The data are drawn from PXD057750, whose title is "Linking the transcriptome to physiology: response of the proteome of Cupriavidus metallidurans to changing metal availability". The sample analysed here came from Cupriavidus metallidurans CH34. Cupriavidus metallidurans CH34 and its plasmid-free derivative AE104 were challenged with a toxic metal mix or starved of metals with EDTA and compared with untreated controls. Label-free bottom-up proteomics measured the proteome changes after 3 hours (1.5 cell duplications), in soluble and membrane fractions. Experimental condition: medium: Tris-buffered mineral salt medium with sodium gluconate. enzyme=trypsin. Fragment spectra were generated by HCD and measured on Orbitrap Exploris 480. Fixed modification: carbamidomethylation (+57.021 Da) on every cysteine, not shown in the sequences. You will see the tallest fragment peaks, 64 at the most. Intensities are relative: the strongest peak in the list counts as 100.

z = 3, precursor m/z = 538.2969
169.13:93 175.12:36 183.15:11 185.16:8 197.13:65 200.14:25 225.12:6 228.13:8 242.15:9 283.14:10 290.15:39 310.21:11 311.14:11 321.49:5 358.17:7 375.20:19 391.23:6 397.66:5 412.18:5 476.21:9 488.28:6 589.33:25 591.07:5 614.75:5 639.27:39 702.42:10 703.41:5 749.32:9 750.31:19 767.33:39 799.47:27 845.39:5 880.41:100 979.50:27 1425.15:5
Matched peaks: y1 (175.12); a2 (200.14); b2 (228.13); b3-NH3 (358.17); b3 (375.20); y7-H2O²⁺ (391.23); y4 (488.28); y5 (589.33); y6 (702.42); y7 (799.47)
Likeliest peptide: NLFYYLPLTIAER, probability 99%
Formula: C78H117N17O20 | Share of listed intensity explained: 24% | Bond coverage: 7 of 12 | Order taken from the database: N1-L2, Y4-L6, I10-E12